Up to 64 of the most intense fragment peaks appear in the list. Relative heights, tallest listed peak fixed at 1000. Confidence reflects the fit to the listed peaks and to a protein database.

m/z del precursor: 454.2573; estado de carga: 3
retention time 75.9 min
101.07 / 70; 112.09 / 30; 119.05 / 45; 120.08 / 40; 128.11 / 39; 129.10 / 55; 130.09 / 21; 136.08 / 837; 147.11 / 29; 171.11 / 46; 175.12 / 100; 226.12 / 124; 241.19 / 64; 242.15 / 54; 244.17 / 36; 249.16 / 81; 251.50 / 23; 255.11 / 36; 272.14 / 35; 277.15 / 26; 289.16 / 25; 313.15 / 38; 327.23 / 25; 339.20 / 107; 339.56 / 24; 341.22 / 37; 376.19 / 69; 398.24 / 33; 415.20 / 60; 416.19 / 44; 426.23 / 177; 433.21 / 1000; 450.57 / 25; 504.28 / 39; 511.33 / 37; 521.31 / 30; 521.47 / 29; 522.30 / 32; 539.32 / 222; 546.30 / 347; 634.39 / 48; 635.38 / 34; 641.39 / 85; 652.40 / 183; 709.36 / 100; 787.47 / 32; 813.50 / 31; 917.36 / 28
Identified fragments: 175.12 y1 +R; 289.16 y2 +N; 376.19 y3 +S; 433.21 y4 +G; 546.30 y5 +L; 709.36 y6 +Y; 313.15 b3 +SPQ; 426.23 b4 +L; 539.32 b5 +L; 652.40 b6 +I; 272.14 y2-NH3; 415.20 y4-H2O; 416.19 y4-NH3; 521.31 b5-H2O; 634.39 b6-H2O; 398.24 a4; 171.11 LG internal; 226.12 PQ internal; 242.15 QL internal; 249.16 IY-CO internal; 277.15 IY internal; 339.20 PQL internal; 101.07 Q immonium; 112.09 R-NH3 immonium; 136.08 Y immonium
Match: SPQLLIYLGSNR (prob. 0.99)
Modified residues: none
Elemental formula: C61H101N17O18
Monoisotopic mass: 1359.7510 Da
Precursor error: -0.7 ppm
Explained intensity: 82%
Species: Homo sapiens
Precursor neutral mass: 1359.750 Da
Specificity: one end was not made by the enzyme
Residues the ladder does not order: S1-Q3

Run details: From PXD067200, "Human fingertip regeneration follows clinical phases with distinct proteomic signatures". The sample was taken from Homo sapiens. Sample conditions: material: wound fluid; clinical group: fingertip amputation wound; treatment: silicone finger cap. enzyme=trypsin. MS/MS acquired on Q Exactive HF.